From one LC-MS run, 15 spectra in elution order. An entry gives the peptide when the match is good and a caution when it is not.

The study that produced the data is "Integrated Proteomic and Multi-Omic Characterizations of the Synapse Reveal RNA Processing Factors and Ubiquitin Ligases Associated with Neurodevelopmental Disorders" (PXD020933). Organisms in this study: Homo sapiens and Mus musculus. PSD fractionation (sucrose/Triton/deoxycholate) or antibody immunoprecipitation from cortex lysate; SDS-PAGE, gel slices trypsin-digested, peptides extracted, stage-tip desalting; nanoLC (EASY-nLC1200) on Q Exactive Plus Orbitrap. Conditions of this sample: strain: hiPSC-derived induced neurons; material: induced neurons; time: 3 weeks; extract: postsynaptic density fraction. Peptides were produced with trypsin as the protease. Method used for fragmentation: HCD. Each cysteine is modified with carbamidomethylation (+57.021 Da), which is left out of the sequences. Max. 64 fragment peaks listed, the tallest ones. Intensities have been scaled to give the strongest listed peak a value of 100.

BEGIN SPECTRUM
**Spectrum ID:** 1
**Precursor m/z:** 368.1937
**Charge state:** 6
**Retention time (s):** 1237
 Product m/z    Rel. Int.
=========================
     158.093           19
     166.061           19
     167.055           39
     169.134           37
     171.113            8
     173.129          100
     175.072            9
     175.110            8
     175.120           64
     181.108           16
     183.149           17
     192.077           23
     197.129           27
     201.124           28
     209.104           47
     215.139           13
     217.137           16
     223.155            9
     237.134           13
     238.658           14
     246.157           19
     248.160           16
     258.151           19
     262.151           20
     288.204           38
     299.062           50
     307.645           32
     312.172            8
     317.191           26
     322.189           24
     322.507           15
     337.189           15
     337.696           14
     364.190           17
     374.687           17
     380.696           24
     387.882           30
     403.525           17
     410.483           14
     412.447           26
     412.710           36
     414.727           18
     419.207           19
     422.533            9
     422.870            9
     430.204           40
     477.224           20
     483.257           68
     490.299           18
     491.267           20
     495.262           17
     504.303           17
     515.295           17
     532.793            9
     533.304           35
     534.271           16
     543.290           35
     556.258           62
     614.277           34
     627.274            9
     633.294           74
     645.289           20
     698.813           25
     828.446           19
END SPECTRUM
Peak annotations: 828.446 (y7); 414.727 (y7(2+)); 483.257 (y8(2+) +H); 322.507 (y8(3+)); 532.793 (y9(2+) +V); 387.882 (y10(3+) +P); 201.124 (b2 +SL); 173.129 (a2)
First choice: SLEEERTPTPVHYRPHGAK (probable, 90%)
Order not fixed by the main ion series: S1-L2, E3-T9, Y13-K19

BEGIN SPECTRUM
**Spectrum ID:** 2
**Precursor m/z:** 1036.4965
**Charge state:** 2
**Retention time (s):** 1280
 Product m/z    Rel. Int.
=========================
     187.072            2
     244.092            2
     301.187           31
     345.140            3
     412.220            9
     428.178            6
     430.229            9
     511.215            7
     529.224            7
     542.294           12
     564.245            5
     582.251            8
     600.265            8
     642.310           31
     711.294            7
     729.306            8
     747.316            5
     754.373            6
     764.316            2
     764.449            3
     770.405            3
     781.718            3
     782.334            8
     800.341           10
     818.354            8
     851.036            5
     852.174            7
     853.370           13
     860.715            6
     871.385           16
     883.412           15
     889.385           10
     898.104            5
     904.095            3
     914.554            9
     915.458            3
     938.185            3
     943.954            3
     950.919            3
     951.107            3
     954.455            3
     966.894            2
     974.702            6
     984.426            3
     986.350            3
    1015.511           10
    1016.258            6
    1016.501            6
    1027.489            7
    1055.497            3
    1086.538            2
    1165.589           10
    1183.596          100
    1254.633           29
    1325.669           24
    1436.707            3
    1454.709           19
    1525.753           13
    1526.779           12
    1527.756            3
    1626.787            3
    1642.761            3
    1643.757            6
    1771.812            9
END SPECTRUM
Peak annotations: 301.187 (y3 +PGK); 430.229 (y4 +E); 642.310 (y6 +PD); 770.405 (y7 +K); 1015.511 (y10 +TGS); 1086.538 (y11 +A); 1183.596 (y12 +P); 1254.633 (y13 +A); 1325.669 (y14 +A); 1454.709 (y15 +E); 1525.753 (y16 +A); 1626.787 (y17 +T); 187.072 (b2 +GE); 244.092 (b3 +G); 345.140 (b4 +T); 747.316 (b8); 818.354 (b9 +A); 889.385 (b10 +A); 1642.761 (b18); 1771.812 (b19 +E); 412.220 (y4-H2O); 1165.589 (y12-H2O); 1436.707 (y15-H2O); 754.373 (y16-H2O(2+)); 428.178 (b5-H2O); 529.224 (b6-H2O); 600.265 (b7-H2O); 729.306 (b8-H2O); 800.341 (b9-H2O); 871.385 (b10-H2O); 1027.489 (p-H2O(2+)); 542.294 (int PATGSK)
First choice: GEGTTTAEAAPATGSKPDEPGK (confident, 99%)
Order not fixed by the main ion series: G1-E2, T13-S15, P17-D18, P20-K22

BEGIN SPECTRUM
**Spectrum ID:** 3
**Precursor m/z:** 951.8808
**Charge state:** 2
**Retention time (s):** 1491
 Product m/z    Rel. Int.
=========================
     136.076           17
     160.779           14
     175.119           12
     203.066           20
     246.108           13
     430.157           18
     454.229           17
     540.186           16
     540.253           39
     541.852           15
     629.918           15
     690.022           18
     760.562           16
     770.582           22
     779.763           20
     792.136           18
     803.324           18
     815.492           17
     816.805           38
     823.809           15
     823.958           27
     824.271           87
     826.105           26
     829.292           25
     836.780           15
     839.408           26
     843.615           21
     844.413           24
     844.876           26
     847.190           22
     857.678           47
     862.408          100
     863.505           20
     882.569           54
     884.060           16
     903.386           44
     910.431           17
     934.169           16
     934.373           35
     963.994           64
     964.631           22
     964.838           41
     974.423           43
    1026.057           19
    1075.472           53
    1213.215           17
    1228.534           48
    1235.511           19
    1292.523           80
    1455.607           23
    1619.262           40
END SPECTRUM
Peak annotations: 454.229 (y4); 903.386 (y8); 974.423 (y9 +A); 1075.472 (y10 +T); 1235.511 (y11 +C); 1292.523 (y12 +G); 203.066 (b2 +SD); 910.431 (y9-CH4SO); 1228.534 (y12-CH4SO); 430.157 (b5-H2O); 246.108 (int SGT); 136.076 (immonium Y)
First choice: SDSGTYGCTATSNM(ox)GSYK (probable, 90%)
Order not fixed by the main ion series: S1-D2, S3-Y6, T11-M14, G15-K18

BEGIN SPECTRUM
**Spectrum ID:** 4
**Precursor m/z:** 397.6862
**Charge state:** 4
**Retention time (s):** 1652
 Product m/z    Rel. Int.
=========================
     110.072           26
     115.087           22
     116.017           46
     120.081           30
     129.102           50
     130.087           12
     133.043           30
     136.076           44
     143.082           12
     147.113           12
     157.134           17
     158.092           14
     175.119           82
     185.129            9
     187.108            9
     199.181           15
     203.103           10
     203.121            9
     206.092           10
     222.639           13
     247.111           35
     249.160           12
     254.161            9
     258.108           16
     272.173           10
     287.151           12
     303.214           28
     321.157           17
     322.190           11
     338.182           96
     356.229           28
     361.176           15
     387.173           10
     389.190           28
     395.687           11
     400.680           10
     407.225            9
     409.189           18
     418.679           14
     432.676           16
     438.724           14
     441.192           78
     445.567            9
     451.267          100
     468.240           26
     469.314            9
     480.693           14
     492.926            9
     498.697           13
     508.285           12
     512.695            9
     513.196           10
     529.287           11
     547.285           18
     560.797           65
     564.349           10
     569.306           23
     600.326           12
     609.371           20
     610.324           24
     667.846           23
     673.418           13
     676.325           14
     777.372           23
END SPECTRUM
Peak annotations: 175.119 (y1 +R); 338.182 (y2 +Y); 451.267 (y3 +L); 564.349 (y4 +L); 432.676 (b7(2+)); 512.695 (b8(2+) +C); 158.092 (y1-NH3); 321.157 (y2-NH3); 468.240 (b4-H2O); 110.072 (immonium H); 133.043 (immonium C(cam)); 136.076 (immonium Y); 513.196 (b8(2+) M+1)
First choice: HGKYM(ox)ACCLLYR (probable, 90%)
Order not fixed by the main ion series: H1-C7

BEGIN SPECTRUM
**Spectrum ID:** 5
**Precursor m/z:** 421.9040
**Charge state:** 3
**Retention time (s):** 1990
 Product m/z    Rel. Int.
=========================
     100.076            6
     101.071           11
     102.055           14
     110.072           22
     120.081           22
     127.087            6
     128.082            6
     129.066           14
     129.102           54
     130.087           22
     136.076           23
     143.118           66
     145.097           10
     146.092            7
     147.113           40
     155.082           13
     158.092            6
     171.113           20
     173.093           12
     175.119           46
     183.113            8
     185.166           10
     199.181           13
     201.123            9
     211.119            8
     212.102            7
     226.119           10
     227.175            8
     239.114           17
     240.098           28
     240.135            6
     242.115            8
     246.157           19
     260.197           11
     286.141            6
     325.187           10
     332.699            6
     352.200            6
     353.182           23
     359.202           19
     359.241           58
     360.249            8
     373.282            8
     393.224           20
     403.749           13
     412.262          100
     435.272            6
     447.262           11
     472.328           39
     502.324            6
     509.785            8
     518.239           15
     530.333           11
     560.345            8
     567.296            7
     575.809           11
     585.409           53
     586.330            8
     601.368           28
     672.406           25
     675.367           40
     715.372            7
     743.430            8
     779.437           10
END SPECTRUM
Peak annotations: 147.113 (y1 +K); 260.197 (y2 +L); 373.282 (y3 +L); 502.324 (y4 +E); 779.437 (y6 +NY); 575.809 (y9(2+) +NEK); 129.102 (y1-H2O); 130.087 (y1-NH3); 509.785 (y8-H2O(2+)); 567.296 (y9-NH3(2+)); 102.055 (immonium E); 136.076 (immonium Y)
First choice: LNEKNYELLK (probable, 90%)
Order not fixed by the main ion series: N2-K4, N5-Y6

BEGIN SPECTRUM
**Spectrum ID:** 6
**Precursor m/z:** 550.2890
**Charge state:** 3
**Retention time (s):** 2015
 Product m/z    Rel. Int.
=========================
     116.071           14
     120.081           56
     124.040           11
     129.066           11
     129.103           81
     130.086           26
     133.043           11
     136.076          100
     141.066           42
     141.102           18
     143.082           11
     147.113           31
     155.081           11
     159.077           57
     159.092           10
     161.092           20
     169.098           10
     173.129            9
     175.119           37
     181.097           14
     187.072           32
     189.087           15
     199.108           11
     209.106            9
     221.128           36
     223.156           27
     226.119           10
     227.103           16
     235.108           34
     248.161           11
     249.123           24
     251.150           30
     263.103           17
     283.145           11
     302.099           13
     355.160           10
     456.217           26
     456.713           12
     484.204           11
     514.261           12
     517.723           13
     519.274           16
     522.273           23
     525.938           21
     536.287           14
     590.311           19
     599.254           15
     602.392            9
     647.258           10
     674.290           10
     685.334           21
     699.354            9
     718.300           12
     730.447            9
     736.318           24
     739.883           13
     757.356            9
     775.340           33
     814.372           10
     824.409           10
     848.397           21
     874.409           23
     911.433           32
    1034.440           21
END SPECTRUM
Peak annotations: 147.113 (y1 +K); 699.354 (y5); 739.883 (y12(2+)); 536.287 (b5); 129.103 (y1-H2O); 130.086 (y1-NH3); 120.081 (immonium F); 133.043 (immonium C(cam)); 136.076 (immonium Y)
First choice: VAHVEVAPFYTCKK (probable, 90%)
Order not fixed by the main ion series: V1-A2, H3-E5, V6-F9, Y10-K13
Likely interfering peptide: GEDFYCVTCHETK (3+, m/z 549.23): 187.072 (b2); 248.161 (y2); 302.099 (b3); 514.261 (y4); 674.290 (y5); 775.340 (y6); 874.409 (y7); 1034.440 (y8)

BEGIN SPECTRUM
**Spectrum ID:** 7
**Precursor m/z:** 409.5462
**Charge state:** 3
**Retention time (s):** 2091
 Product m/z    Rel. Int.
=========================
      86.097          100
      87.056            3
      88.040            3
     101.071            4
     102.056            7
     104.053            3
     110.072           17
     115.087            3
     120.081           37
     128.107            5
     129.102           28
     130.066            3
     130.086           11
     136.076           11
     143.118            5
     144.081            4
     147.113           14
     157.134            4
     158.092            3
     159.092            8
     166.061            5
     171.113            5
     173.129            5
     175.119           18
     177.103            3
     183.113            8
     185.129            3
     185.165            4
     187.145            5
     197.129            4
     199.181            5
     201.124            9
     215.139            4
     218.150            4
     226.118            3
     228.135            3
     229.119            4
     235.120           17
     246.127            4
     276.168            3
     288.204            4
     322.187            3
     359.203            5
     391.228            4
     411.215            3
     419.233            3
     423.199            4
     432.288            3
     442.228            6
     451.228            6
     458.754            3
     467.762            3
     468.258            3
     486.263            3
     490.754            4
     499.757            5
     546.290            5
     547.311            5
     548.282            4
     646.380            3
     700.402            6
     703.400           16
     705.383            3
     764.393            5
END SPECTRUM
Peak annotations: 175.119 (y1 +R); 764.393 (y6); 451.228 (y7(2+) +H); 499.757 (y8(2+) +P); 229.119 (b2 +LD); 158.092 (y1-NH3); 486.263 (y4-CH4SO); 700.402 (y6-CH4SO); 419.233 (y7-CH4SO(2+)); 442.228 (y7-H2O(2+)); 467.762 (y8-CH4SO(2+)); 490.754 (y8-H2O(2+)); 201.124 (a2); 86.097 (immonium L/I); 88.040 (immonium D); 102.056 (immonium E); 104.053 (immonium M); 110.072 (immonium H)
First choice: LDPHTLEVM(ox)R (probable, 90%)
Order not fixed by the main ion series: L1-D2, T5-M9

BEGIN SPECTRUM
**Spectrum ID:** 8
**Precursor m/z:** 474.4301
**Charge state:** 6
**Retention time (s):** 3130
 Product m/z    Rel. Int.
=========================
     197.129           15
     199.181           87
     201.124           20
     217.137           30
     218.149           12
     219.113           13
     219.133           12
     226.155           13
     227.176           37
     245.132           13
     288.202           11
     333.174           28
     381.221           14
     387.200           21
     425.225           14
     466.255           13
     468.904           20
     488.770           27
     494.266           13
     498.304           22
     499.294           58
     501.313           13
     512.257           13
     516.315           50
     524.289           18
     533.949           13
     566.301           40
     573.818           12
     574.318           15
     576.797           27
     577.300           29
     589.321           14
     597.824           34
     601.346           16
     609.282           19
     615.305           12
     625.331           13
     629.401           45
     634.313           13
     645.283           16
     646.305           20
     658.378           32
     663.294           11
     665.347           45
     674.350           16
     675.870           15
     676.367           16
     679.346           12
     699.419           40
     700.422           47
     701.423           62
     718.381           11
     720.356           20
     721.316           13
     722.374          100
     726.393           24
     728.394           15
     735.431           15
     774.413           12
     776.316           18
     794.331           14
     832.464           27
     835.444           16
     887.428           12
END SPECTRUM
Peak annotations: 381.221 (y3 +PHK); 488.770 (y9(2+)); 524.289 (y10(2+) +A); 597.824 (y11(2+) +F); 675.870 (y13(2+) +GV); 726.393 (y14(2+) +T); 676.367 (y13(2+) M+1)
First choice: VAAPKHWMLDKLTGVFAPRPSTGPHK (possible, 60%)

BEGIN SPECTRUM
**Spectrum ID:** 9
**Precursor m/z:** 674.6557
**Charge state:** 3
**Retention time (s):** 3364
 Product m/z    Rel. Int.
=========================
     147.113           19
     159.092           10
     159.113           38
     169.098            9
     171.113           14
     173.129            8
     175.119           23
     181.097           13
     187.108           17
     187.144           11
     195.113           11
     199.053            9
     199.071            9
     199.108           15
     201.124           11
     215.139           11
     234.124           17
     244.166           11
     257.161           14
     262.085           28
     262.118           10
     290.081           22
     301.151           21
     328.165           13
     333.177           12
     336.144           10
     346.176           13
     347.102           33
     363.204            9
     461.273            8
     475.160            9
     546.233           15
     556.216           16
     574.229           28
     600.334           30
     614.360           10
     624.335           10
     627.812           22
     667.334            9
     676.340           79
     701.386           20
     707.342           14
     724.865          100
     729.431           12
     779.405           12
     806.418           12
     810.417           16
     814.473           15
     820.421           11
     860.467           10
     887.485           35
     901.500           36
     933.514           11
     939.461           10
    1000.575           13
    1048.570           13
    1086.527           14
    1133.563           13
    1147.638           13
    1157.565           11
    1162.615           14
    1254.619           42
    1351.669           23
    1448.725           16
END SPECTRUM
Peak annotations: 147.113 (y1 +K); 333.177 (y3 +GE); 461.273 (y4 +K); 624.335 (y5 +Y); 810.417 (y6 +W); 939.461 (y7 +E); 1086.527 (y8 +F); 1157.565 (y9 +A); 1254.619 (y10 +P); 627.812 (y10(2+)); 1351.669 (y11 +P); 676.340 (y11(2+)); 1448.725 (y12 +P); 724.865 (y12(2+)); 290.081 (b2 +CE); 347.102 (b3 +G); 475.160 (b5 +AG); 574.229 (b6 +V); 667.334 (y11-H2O(2+)); 556.216 (b6-H2O); 262.085 (a2); 546.233 (a6); 169.098 (int PA); 195.113 (int PP); 363.204 (int PPPA); 159.092 (immonium W)
First choice: CEGAGVPPPAFEWYKGEK (confident, 99%)
Order not fixed by the main ion series: C1-E2, A4-G5, G16-E17

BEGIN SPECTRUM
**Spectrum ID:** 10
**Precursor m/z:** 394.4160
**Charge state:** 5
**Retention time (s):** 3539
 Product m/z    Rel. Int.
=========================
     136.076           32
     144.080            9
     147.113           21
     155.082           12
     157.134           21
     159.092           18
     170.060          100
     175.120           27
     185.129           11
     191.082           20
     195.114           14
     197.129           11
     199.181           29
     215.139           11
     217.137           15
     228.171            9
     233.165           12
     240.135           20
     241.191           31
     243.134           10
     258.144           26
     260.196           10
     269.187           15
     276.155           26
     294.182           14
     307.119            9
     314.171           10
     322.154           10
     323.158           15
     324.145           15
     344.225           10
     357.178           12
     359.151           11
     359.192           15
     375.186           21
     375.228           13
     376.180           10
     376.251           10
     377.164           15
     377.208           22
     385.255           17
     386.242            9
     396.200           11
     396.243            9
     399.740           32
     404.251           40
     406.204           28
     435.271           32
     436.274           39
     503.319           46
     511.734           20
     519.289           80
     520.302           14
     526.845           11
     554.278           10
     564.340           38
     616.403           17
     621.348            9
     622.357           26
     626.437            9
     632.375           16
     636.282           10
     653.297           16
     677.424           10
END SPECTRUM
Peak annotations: 147.113 (y1 +K); 276.155 (y2 +E); 404.251 (y3 +K); 503.319 (y4 +V); 616.403 (y5 +L); 344.225 (y6(2+) +A); 324.145 (b2 +WH); 258.144 (y2-H2O); 386.242 (y3-H2O); 399.740 (y7-H2O(2+)); 511.734 (b8-NH3(2+)); 314.171 (int LEA); 159.092 (immonium W)
First choice: WHESIKEELEALVKEK (confident, 99%)
Order not fixed by the main ion series: W1-H2, E3-E10

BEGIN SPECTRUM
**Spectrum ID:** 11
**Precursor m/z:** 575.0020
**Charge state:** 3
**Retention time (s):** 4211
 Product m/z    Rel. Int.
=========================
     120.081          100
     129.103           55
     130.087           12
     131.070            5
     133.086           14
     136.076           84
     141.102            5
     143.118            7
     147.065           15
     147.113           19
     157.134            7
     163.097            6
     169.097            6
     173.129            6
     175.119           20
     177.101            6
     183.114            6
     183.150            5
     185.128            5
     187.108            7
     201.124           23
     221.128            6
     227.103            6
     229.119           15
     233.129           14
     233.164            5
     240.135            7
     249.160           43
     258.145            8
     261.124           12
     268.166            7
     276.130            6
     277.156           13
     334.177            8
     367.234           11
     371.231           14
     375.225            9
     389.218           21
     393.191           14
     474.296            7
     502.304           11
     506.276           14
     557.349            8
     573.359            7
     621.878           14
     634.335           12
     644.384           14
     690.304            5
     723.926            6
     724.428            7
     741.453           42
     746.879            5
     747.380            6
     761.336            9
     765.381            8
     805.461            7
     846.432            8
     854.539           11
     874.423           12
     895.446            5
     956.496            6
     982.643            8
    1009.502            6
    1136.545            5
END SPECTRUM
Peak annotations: 147.113 (y1 +K); 375.225 (y3 +VE); 474.296 (y4 +V); 573.359 (y5 +V); 741.453 (y7 +PA); 371.231 (y7(2+)); 854.539 (y8 +I); 982.643 (y9 +K); 621.878 (y11(2+) +PY); 723.926 (y13(2+) +GF); 805.461 (y14(2+) +Y); 277.156 (b2 +LY); 334.177 (b3 +G); 724.428 (b13(2+)); 129.103 (y1-H2O); 130.087 (y1-NH3); 258.145 (y2-H2O); 249.160 (a2); 141.102 (int PA-CO); 169.097 (int PA); 233.129 (int PY-CO); 261.124 (int PY); 268.166 (int PAV); 367.234 (int PAVV); 389.218 (int PYK); 502.304 (int PYKI); 120.081 (immonium F); 136.076 (immonium Y)
First choice: LYGFPYKIPAVVVEK (confident, 99%)
Order not fixed by the main ion series: P5-Y6, P9-A10
Likely interfering peptide: LDVEKELEMQISMR (3+, m/z 574.29): 175.119 (y1); 229.119 (b2); 393.191 (y3); 506.276 (y4); 634.335 (y5); 765.381 (y6); 956.496 (b8); 1136.545 (y9)

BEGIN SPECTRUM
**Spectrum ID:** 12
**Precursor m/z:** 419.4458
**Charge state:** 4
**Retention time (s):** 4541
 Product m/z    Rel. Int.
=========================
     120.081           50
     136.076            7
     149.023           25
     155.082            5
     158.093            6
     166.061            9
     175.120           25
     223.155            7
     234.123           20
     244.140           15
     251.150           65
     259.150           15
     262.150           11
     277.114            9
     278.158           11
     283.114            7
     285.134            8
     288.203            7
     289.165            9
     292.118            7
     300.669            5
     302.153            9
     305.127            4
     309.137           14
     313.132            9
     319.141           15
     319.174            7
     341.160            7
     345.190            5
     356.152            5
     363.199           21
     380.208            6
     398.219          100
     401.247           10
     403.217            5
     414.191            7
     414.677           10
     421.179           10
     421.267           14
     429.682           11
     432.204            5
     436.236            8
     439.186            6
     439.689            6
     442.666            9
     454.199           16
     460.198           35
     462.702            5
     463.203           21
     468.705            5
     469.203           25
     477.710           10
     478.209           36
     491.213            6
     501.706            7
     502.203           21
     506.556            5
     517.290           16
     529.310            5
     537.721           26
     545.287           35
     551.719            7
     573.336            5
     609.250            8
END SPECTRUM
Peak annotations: 609.250 (y5); 305.127 (y5(2+)); 401.247 (b4); 120.081 (immonium F)
First choice: SLSLCNMFLDEM(ox)AK (possible, 55%)

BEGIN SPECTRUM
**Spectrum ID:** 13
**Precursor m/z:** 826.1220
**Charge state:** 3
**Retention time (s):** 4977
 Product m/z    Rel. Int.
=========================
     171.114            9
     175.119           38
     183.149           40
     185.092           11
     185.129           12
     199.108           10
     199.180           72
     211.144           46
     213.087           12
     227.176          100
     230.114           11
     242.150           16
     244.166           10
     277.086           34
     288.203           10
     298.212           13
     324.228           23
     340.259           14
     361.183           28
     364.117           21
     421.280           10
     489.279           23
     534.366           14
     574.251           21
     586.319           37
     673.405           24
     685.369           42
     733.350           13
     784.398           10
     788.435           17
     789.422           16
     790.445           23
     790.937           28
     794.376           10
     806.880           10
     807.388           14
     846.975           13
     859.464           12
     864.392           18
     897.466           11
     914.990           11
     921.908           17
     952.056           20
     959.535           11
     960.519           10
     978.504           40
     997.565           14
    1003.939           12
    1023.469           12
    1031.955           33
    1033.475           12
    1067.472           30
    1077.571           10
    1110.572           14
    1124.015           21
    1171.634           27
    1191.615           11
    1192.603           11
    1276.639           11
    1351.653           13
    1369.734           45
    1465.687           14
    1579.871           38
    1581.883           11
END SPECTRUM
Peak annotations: 175.119 (y1 +R); 288.203 (y2 +I); 1171.634 (y10); 586.319 (y10(2+)); 1369.734 (y12 +PT); 685.369 (y12(2+)); 1579.871 (y14 +PL); 790.445 (y14(2+)); 846.975 (y15(2+) +L); 952.056 (y17(2+) +PI); 277.086 (b2 +M(ox)E); 364.117 (b3 +S); 574.251 (b5 +PI); 784.398 (b7 +PI); 897.466 (b8 +L); 213.087 (b2-CH4SO); 324.228 (int IPI); 421.280 (int PIPI); 534.366 (int PIPIL)
First choice: M(ox)ESPIPILPLPTPDAETEKLIR (probable, 90%)
Order not fixed by the main ion series: M1-E2, P4-I5, P6-I7, P9-L10, P11-T12, P13-L20

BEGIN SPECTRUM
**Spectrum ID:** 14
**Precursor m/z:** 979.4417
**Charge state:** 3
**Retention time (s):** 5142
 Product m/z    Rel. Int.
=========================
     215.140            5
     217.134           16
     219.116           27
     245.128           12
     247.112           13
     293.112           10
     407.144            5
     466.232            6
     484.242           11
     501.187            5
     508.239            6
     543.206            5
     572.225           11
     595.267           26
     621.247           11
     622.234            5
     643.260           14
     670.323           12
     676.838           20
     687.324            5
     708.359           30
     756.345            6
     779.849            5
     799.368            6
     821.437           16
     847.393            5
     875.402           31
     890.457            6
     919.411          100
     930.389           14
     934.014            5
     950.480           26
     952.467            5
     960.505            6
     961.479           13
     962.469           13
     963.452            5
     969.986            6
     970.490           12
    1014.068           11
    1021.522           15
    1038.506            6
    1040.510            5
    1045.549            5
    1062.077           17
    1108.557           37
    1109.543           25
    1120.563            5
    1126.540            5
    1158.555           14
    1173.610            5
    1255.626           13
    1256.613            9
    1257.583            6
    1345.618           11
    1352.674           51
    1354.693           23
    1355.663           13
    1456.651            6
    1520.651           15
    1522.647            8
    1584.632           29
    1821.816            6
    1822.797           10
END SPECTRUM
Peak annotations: 508.239 (y4); 595.267 (y5 +S); 708.359 (y6 +L); 821.437 (y7 +L); 950.480 (y8 +E); 1021.522 (y9 +A); 1108.557 (y10 +S); 1255.626 (y11 +F); 1352.674 (y12 +P); 676.838 (y12(2+)); 1158.555 (y20(2+)); 1345.618 (y23(2+) +CDV); 247.112 (b2 +M(ox)V); 407.144 (b3 +C); 621.247 (b5 +DV); 963.452 (b8 +VSR); 1584.632 (b13); 1126.540 (y20-CH4SO(2+)); 1520.651 (b13-CH4SO); 219.116 (a2); 217.134 (int PF-CO); 245.128 (int PF)
First choice: M(ox)VCDVVSRM(ox)EDTEPFSAELLSAMMR (confident, 99%)
Order not fixed by the main ion series: M1-V2, D4-V5, V6-R8, M9-E13, A22-R25

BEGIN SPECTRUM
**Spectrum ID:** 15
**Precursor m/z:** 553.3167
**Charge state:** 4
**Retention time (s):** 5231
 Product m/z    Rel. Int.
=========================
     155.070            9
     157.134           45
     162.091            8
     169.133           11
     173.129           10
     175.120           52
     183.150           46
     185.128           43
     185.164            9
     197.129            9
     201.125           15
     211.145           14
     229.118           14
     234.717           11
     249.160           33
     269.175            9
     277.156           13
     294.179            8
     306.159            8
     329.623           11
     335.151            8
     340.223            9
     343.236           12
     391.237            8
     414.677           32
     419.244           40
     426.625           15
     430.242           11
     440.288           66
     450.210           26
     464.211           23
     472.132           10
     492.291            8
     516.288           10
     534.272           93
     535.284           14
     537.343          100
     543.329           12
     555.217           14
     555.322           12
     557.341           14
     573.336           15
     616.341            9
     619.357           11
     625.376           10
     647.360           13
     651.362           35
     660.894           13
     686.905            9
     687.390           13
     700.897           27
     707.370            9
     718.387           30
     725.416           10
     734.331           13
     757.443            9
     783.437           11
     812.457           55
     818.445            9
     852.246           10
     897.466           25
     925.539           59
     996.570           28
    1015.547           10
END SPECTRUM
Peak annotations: 343.236 (y3 +PVK); 440.288 (y4 +P); 537.343 (y5 +P); 269.175 (y5(2+)); 625.376 (y11(2+)); 660.894 (y12(2+) +A); 725.416 (y13(2+) +E); 651.362 (b12(2+)); 700.897 (b13(2+) +V); 757.443 (b14(2+) +L); 294.179 (int PPV); 391.237 (int PPPV)
First choice: GLKTVFDEAIRAVLCPPPVK (probable, 90%)
Order not fixed by the main ion series: G1-D7, I10-A12, P18-K20